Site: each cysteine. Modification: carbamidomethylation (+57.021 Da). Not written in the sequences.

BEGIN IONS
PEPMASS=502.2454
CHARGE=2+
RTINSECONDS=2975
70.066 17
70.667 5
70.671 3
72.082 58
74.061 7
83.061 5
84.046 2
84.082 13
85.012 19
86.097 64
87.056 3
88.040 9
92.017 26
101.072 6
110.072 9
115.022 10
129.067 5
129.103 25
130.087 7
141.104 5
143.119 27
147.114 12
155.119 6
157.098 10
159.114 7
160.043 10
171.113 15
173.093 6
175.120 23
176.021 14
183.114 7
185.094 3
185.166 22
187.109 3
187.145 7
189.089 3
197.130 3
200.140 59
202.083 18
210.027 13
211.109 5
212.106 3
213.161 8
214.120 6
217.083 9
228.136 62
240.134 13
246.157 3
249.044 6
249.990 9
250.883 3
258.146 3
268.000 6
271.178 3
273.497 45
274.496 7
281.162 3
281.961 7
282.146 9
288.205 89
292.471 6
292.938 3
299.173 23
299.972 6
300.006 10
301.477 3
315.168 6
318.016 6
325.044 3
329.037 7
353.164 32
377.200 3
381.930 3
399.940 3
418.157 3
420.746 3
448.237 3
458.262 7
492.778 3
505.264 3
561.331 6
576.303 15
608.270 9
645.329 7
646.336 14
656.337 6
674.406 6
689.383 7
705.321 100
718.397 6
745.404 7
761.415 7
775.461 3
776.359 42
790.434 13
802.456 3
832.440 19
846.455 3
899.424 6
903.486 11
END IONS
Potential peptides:
  NLAPCAMAR [confident, 99%]
Modifications: only the fixed ones; Formula: C40H70N14O12S2; Monoisotopic mass: 1002.4739 Da; Precursor error: +2.3 ppm; Matched intensity: 36%; Bonds covered: 7 of 8; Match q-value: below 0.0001; Measured neutral mass: 1002.476 Da
Matched peaks: 705.321 y6 | 86.097 imm L/I | 228.136 b2 | 200.140 a2 | 776.359 y7 | 353.164 y6^2 | 299.173 b3 | 175.120 y1 | 70.066 imm P | 608.270 y5 | 282.146 b3-17 | 211.109 b2-17 | 448.237 y4 | 87.056 a1 | 281.162 b3-18 | 271.178 a3 | 246.157 y2 | 377.200 y3

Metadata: Proteins were proteolysed with trypsin. The mass spectrometer used for acquisition was Q Exactive.